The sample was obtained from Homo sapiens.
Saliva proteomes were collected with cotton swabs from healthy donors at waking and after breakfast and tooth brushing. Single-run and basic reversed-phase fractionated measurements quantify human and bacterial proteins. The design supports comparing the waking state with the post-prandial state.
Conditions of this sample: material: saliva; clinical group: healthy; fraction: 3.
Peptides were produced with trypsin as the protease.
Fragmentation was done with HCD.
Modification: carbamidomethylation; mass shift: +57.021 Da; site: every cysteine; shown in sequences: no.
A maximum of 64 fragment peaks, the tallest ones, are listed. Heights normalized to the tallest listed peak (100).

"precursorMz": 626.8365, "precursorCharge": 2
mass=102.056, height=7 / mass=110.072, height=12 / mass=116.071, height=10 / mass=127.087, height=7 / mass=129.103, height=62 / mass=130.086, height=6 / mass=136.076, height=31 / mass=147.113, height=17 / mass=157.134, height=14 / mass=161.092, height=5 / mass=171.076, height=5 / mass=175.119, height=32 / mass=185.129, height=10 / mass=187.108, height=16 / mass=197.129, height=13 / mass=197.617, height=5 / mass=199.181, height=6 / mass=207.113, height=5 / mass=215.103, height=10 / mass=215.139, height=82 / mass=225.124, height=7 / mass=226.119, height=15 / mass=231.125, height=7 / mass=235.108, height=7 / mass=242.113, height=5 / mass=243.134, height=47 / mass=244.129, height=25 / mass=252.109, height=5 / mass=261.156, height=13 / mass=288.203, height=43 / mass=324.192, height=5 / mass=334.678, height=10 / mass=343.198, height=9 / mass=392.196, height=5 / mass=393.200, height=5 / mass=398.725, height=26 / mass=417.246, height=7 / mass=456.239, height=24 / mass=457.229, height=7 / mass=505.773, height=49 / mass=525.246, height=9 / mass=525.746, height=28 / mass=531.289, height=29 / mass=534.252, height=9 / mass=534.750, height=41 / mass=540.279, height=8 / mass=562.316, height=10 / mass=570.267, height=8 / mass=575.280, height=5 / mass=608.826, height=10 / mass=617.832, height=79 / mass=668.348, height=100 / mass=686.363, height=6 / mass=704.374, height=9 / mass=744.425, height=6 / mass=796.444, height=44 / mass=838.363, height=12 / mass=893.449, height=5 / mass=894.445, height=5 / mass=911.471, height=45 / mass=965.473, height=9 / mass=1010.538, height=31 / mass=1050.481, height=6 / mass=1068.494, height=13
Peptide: EIVN[+0.9840]KHNELR, 99%
Calculated monoisotopic mass: 1251.6571 Da; Precursor mass error: +1.0 ppm; Intensity explained: 65%; Bond coverage: 9 of 9
Fragment ions: 175.119 y1 +R, 288.203 y2 +L, 417.246 y3 +E, 531.289 y4 +N, 668.348 y5 +H, 334.678 y5 2+, 796.444 y6 +K, 398.725 y6 2+, 911.471 y7 +N[+0.9840], 456.239 y7 2+, 1010.538 y8 +V, 505.773 y8 2+, 562.316 y9 2+ +I, 243.134 b2 +EI, 457.229 b4 +VN[+0.9840], 965.473 b8, 894.445 y7-NH3, 225.124 b2-H2O, 324.192 b3-H2O, 704.374 b6-H2O, 102.056 a1, 215.139 a2, 617.832 p-H2O 2+, 187.108 int. VN[+0.9840]-CO, 215.103 int. VN[+0.9840], 244.129 int. N[+0.9840]K, 252.109 int. HN, 343.198 int. VN[+0.9840]K, 110.072 immonium H